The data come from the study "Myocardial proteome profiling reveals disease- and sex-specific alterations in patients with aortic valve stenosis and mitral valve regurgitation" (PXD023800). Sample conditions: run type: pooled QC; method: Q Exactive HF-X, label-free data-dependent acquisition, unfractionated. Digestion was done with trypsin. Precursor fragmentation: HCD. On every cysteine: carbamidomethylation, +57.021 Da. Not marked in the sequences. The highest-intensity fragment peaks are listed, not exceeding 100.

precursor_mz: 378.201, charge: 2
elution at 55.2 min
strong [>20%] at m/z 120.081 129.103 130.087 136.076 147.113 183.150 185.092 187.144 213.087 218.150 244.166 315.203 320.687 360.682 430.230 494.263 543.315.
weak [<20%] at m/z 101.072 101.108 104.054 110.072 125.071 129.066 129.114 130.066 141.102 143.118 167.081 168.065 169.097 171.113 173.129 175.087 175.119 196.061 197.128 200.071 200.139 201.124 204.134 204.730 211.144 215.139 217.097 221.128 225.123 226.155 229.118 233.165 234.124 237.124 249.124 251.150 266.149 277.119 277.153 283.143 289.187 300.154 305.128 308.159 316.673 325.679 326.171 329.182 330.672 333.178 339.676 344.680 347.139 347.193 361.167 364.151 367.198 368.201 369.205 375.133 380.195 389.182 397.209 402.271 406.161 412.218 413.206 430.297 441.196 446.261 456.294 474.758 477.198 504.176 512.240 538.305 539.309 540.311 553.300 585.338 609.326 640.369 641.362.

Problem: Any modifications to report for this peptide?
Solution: Modifications to report: none.

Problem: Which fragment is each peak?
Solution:
* 147.113 = y1
* 244.166 = y2
* 315.203 = y3
* 430.230 = y4
* 543.315 = y5
* 640.369 = y6
* 320.687 = y6^2+
* 213.087 = b2
* 326.171 = b3
* 441.196 = b4
* 512.240 = b5
* 129.103 = y1-18
* 130.087 = y1-17
* 226.155 = y2-18
* 412.218 = y4-18
* 413.206 = y4-17
* 308.159 = b3-18
* 185.092 = a2
* 141.102 = int AP-28
* 169.097 = int AP
* 183.150 = int PI-28
* 201.124 = int ID-28
* 211.144 = int PI
* 229.118 = int ID
* 300.154 = int IDA
* 397.209 = int PIDA
* 494.263 = int PIDAP
* 101.108 = K immonium

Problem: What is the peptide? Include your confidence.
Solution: DPIDAPK, 0.99

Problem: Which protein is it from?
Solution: Titin (TTN, Q8WZ42), residues 15603 to 15609.

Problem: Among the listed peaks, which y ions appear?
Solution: y1, y2, y3, y4, y5 and y6.

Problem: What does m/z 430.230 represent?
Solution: The annotation at m/z 430.230 is y4, which stands for the last 4 residues (DAPK), charge 1+.